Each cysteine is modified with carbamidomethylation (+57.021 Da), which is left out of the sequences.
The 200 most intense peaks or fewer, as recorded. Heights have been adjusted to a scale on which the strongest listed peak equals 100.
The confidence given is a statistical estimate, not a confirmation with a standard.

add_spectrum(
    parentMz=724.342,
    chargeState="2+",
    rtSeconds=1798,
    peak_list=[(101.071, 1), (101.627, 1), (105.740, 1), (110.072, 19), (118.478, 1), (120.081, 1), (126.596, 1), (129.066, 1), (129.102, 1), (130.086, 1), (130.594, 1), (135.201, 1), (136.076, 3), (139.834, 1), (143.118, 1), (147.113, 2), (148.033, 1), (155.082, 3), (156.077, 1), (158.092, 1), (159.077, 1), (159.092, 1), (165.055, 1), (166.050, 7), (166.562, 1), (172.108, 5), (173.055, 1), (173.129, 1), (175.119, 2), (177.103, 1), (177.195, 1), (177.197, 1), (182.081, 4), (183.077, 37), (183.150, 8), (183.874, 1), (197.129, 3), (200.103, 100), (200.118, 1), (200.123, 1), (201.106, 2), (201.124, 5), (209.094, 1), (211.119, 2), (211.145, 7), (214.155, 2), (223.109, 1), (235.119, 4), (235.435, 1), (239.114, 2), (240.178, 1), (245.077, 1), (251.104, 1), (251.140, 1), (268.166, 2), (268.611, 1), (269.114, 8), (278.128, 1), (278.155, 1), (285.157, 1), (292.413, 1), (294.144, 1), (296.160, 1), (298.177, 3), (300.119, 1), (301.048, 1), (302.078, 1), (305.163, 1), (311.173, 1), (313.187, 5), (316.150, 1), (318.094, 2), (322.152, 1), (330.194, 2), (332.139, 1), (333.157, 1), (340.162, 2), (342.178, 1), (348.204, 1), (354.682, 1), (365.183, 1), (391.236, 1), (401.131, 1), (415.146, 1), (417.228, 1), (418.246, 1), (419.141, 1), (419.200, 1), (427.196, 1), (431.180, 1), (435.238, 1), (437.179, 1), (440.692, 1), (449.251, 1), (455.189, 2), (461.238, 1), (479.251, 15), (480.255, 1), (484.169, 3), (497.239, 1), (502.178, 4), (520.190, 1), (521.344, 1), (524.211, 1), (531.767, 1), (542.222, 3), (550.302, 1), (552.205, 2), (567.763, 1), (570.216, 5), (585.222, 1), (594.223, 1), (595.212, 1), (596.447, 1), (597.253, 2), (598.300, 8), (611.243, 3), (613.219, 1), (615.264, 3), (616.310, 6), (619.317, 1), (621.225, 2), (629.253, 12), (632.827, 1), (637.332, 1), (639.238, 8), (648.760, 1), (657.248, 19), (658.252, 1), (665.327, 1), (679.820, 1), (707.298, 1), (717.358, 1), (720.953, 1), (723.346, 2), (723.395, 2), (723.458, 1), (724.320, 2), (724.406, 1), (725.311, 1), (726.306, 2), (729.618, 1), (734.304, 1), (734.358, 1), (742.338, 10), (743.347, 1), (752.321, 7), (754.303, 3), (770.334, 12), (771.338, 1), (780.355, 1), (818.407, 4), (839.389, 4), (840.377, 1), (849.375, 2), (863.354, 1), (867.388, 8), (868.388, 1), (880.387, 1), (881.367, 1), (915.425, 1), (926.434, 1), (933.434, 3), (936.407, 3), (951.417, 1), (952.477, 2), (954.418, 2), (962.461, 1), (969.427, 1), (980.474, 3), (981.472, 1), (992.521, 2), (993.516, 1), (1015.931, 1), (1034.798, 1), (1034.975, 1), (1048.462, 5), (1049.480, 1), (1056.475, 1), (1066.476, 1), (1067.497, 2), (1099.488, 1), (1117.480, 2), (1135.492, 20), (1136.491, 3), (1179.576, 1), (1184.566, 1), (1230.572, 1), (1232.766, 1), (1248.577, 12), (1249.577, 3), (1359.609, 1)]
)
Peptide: AQISDDTTHPISY (99%)
Mods: none
Monoisotopic mass: 1446.6627 Da
Share of listed intensity explained: 58%
Order not shown by the fragments: A1-Q2
Explained peaks: 182.081 -> y1; 269.114 -> y2; 479.251 -> y4; 616.310 -> y5; 717.358 -> y6; 818.407 -> y7; 933.434 -> y8; 1048.462 -> y9; 1135.492 -> y10; 1248.577 -> y11; 200.103 -> b2; 313.187 -> b3; 969.427 -> b9; 1066.476 -> b10; 1179.576 -> b11; 251.104 -> y2-H2O; 461.238 -> y4-H2O; 598.300 -> y5-H2O; 915.425 -> y8-H2O; 1117.480 -> y10-H2O; 1230.572 -> y11-H2O; 1359.609 -> y12-NH3; 679.820 -> y12-H2O 2+; 183.077 -> b2-NH3; 296.160 -> b3-NH3; 497.239 -> b5-H2O; 951.417 -> b9-H2O; 172.108 -> a2; 173.129 -> int. IS-CO; 183.150 -> int. PI-CO; 201.124 -> int. IS; 211.119 -> int. TH-CO; 211.145 -> int. PI; 235.119 -> int. HP; 239.114 -> int. TH; 298.177 -> int. PIS; 316.150 -> int. ISD; 318.094 -> int. SDD; 322.152 -> int. TTH-H2O; 340.162 -> int. TTH; 348.204 -> int. HPI; 419.141 -> int. SDDT; 431.180 -> int. ISDD; 435.238 -> int. HPIS; 449.251 -> int. THPI; 455.189 -> int. DTTH; 101.071 -> Imm-Q; 110.072 -> Imm-H; 136.076 -> Imm-Y; 201.106 -> b2 13C; 480.255 -> y4 13C; 1136.491 -> y10 13C; 1249.577 -> y11 13C

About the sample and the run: The biological source of the sample is Homo sapiens. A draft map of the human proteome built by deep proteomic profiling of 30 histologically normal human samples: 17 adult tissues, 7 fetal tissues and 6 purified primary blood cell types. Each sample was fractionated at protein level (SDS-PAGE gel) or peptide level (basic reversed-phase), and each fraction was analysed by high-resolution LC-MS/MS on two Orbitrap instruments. The sample: clinical group: histologically normal; time: adult; material: kidney; extract: basic reversed-phase peptide fractionation; method: basic reversed-phase fractionation, LTQ Orbitrap Velos; fraction: 23. Fragmentation by HCD.